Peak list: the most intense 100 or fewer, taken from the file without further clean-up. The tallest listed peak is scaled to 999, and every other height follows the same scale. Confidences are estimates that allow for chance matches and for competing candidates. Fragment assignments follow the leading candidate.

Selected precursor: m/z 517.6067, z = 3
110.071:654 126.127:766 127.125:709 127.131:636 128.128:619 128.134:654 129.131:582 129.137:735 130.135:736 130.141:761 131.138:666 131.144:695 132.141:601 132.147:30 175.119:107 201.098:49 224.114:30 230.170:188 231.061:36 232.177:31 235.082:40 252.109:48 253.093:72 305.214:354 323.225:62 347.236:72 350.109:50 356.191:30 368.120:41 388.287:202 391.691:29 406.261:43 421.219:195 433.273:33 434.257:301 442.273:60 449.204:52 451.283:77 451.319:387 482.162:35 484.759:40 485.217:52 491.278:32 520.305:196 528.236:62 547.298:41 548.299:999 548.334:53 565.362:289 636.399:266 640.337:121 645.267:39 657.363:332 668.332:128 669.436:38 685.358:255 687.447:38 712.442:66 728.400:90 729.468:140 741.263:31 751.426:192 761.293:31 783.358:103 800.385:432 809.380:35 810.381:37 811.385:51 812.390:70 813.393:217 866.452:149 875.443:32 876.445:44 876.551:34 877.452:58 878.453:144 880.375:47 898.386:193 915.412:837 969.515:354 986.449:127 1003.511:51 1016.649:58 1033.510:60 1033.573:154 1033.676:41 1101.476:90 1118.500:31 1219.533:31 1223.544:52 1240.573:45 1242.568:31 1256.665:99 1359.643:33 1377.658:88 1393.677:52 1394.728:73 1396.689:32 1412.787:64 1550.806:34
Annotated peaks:
| m/z | ion |
|---|---|
| 451.319 | y1 |
| 565.362 | y2 |
| 636.399 | y3 |
| 751.426 | y4 |
| 866.452 | y5 |
| 1003.511 | y6 |
| 434.257 | b1 |
| 548.299 | b2 |
| 685.358 | b3 |
| 800.385 | b4 |
| 915.412 | b5 |
| 986.449 | b6 |
| 548.334 | y2-NH3 |
| 668.332 | b3-NH3 |
| 783.358 | b4-NH3 |
| 391.691 | b4-H2O^2 |
| 898.386 | b5-NH3 |
| 449.204 | b5-H2O^2 |
| 485.217 | b6-NH3^2 |
| 406.261 | a1 |
| 520.305 | a2 |
| 657.363 | a3 |
| 1550.806 | precursor |
| 224.114 | internal NH-CO |
| 231.061 | internal DD |
| 252.109 | internal NH |
| 253.093 | internal HD |
| 368.120 | internal HDD |
| 482.162 | internal NHDD |
| 110.071 | immonium H |
| 305.214 | tag ion |
| 126.127 | tag reporter |
| 127.125 | tag reporter |
| 127.131 | tag reporter |
| 128.128 | tag reporter |
| 128.134 | tag reporter |
| 129.131 | tag reporter |
| 129.137 | tag reporter |
| 130.135 | tag reporter |
| 130.141 | tag reporter |
| 131.138 | tag reporter |
| 131.144 | tag reporter |
| 132.141 | tag reporter |
| 132.147 | tag reporter |
ID: (+304.21)-ENHDDANK(+304.21) (secure, 99%)
Modified residues: a TMTpro tag on the N-terminus and a TMTpro tag on K8; Formula: C52[13C]14H105N15[15N]4O23; Precursor mass error: +0.1 ppm; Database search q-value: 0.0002; From protein: Protein prune homolog 2 (Prune2, Q52KR3); Species: Mus musculus; Neutral mass: 1549.798 Da; Order not shown by the fragments: none

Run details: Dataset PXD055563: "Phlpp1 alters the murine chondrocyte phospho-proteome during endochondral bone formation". Organism of origin: Mus musculus. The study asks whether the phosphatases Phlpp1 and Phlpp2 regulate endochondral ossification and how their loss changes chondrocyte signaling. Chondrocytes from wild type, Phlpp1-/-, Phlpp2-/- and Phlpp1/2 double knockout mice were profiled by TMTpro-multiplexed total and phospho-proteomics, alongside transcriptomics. The sample was digested using trypsin. Run on Orbitrap Fusion Lumos.